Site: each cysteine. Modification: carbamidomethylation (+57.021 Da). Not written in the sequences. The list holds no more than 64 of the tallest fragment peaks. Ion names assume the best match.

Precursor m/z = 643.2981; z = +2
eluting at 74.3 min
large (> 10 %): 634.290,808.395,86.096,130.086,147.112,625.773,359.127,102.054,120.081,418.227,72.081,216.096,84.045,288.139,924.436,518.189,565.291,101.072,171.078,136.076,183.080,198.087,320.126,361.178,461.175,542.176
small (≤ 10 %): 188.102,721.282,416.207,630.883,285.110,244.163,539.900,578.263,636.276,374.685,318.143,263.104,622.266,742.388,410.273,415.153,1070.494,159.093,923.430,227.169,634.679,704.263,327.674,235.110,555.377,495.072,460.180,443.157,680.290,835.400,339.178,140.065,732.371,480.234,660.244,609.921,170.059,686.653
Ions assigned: y1 +K (147.112); y4 +DGV (418.227); y5 +F (565.291); y7 +GW (808.395); y8 +D (923.430); y9 +F (1070.494); b2 +QS (216.096); b6 (721.282); y1-NH3 (130.086); b2-H2O (198.087); b4-H2O (460.180); b4-NH3 (461.175); b5-NH3 (518.189); b6-NH3 (704.263); a1 (101.072); a2 (188.102); precursor-H2O^2+ (634.290); Imm-V (72.081); Imm-Q-NH3 (84.045); Imm-F (120.081); Imm-W (159.093)
Sequences that fit:
  QSFDGWFDGVK	0.99
PTMs: none; Matched intensity: 48%; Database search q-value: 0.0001; Observed mass: 1284.582 Da

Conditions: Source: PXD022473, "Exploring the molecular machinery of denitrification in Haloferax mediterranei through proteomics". Taxonomy: Haloferax mediterranei ATCC 33500. Conditions of this sample: strain: R-4 (ATCC 33500); material: membrane fraction (detergent micelles); genotype: wild type; treatment: anaerobic with 50 mM nitrate (denitrifying); time: 6 days anaerobic incubation; medium: 20% salt water with 0.5% yeast extract; extract: Triton X-100 solubilised membrane proteins; method: reversed-phase peptide LC, positive ESI QTOF, Auto MS/MS. Enzyme used for proteolysis: trypsin. Fragmentation mode: CID.